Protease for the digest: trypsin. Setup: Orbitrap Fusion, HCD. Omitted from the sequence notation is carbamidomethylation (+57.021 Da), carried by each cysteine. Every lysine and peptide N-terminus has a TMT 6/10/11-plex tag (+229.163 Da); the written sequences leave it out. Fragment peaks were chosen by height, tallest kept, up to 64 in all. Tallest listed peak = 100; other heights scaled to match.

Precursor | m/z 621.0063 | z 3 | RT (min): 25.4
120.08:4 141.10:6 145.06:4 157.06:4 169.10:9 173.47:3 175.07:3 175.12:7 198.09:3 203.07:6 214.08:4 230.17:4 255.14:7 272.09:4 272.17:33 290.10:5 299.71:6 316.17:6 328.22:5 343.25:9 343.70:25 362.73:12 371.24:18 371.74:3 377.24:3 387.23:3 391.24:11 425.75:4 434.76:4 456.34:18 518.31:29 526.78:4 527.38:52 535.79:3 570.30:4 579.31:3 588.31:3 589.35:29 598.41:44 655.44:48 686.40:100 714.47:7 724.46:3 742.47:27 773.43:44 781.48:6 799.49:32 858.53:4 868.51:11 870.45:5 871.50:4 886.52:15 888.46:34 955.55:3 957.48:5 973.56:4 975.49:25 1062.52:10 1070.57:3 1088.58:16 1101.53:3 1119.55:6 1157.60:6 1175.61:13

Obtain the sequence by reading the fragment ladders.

Given a precursor m/z of 621.0063 and a charge of 3+, the neutral mass equals 1859.997 Da.

y series (read from the C-terminus; start 19.018, water plus a proton):
y1 175.12: +156.10 = R
y2 272.17: +97.05 = P
y3 371.24: +99.07 = V
y4 518.31: +147.07 = F
y5 589.35: +71.04 = A
y6 686.40: +97.05 = P
y7 773.43: +87.03 = S
y8 888.46: +115.03 = D
y9 975.49: +87.03 = S
y10 1062.52: +87.03 = S
y11 1119.55: +57.03 = G
Mass difference, last y ion to MH+: 741.45 = a stretch that the mass alone does not identify

b series, reading in from the N-terminus, initial value a proton (1.007):
b1 343.25: +342.24 = L/I with the terminal +229.16
b2 456.34: +113.09 = L/I
b3 527.38: +71.04 = A
b4 598.41: +71.03 = A
b5 655.44: +57.03 = G
b6 742.47: +87.03 = S
b7 799.49: +57.02 = G
b8 886.52: +87.03 = S
b9 973.56: +87.04 = S
b10 1088.58: +115.02 = D
b11 1175.61: +87.03 = S

The match is the peptide LLAAGSGSSDSPAFVPR. Its calculated mass is 1859.994 Da. The mass differences alone cannot distinguish L from I.

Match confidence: 99%
Peak annotations: 175.12 -> y1 +R; 272.17 -> y2 +P; 371.24 -> y3 +V; 518.31 -> y4 +F; 589.35 -> y5 +A; 686.40 -> y6 +P; 343.70 -> y6 2+; 773.43 -> y7 +S; 888.46 -> y8 +D; 975.49 -> y9 +S; 1062.52 -> y10 +S; 1119.55 -> y11 +G; 343.25 -> b1 +L; 456.34 -> b2 +L; 527.38 -> b3 +A; 598.41 -> b4 +A; 655.44 -> b5 +G; 742.47 -> b6 +S; 799.49 -> b7 +G; 886.52 -> b8 +S; 973.56 -> b9 +S; 1088.58 -> b10 +D; 1175.61 -> b11 +S; 255.14 -> y2-NH3; 870.45 -> y8-H2O; 957.48 -> y9-H2O; 1101.53 -> y11-H2O; 724.46 -> b6-H2O; 781.48 -> b7-H2O; 868.51 -> b8-H2O; 955.55 -> b9-H2O; 1070.57 -> b10-H2O; 1157.60 -> b11-H2O; 714.47 -> a6; 858.53 -> a8; 141.10 -> internal PA-CO; 145.06 -> internal GS; 157.06 -> internal SS-H2O; 169.10 -> internal PA; 175.07 -> internal SS; 203.07 -> internal SD; 272.09 -> internal SSD-H2O; 290.10 -> internal SSD; 316.17 -> internal PAF; 120.08 -> Imm-F; 230.17 -> tag ion